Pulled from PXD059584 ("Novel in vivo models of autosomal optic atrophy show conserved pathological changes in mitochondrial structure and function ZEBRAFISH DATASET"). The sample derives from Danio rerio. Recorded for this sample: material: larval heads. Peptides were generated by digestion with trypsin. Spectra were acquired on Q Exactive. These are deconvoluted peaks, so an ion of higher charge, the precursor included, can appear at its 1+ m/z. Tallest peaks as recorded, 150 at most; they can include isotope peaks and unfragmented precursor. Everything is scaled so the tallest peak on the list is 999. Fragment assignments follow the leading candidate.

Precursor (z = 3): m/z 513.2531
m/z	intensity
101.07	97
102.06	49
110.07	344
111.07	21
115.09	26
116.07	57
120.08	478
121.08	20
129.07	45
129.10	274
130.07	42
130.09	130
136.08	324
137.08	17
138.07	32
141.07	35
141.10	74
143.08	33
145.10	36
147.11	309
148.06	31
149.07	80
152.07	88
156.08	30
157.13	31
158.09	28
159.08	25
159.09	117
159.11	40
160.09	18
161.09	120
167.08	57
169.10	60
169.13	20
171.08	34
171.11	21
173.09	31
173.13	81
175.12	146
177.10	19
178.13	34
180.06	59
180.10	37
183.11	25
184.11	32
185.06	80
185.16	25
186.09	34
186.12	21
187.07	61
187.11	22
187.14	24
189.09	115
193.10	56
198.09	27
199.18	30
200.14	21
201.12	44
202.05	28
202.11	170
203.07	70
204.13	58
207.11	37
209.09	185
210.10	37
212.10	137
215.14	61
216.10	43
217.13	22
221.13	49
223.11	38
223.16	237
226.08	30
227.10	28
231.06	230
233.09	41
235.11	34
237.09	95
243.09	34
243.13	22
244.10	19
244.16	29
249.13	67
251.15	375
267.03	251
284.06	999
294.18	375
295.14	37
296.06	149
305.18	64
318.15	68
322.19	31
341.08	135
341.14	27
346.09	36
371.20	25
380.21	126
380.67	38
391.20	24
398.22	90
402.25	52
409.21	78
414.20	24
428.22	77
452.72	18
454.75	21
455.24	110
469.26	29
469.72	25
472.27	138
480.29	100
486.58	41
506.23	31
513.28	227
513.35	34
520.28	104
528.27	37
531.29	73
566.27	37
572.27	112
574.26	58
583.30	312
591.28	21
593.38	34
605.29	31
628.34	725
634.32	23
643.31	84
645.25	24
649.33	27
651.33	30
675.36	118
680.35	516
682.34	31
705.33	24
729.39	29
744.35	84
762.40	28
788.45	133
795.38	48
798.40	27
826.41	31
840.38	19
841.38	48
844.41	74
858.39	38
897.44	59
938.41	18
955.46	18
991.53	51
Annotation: 147.11 = y1, 294.18 = y2, 409.21 = y3, 572.27 = y4, 643.31 = y5, 744.35 = y6, 858.39 = y7, 955.46 = y8, 251.15 = b2, 398.22 = b3, 455.24 = b4, 583.30 = b5, 680.35 = b6, 129.10 = y1-H2O, 130.09 = y1-NH3, 391.20 = y3-H2O, 840.38 = y7-H2O, 841.38 = y7-NH3, 469.72 = y8-NH3^2, 380.21 = b3-H2O, 566.27 = b5-NH3, 223.16 = a2, 101.07 = Imm-Q, 110.07 = Imm-H, 120.08 = Imm-F, 136.08 = Imm-Y, 111.07 = Imm-H iso1, 121.08 = Imm-F iso1
ID: HLFGQPNTAYDFK (confident, 99%)
Modifications: none
Molecular formula: C72H100N18O20
Precursor mass error: +0.9 ppm
Bond coverage: 11 of 12
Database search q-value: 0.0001
Protein's organism: Danio rerio
Order taken from the database: H1-L2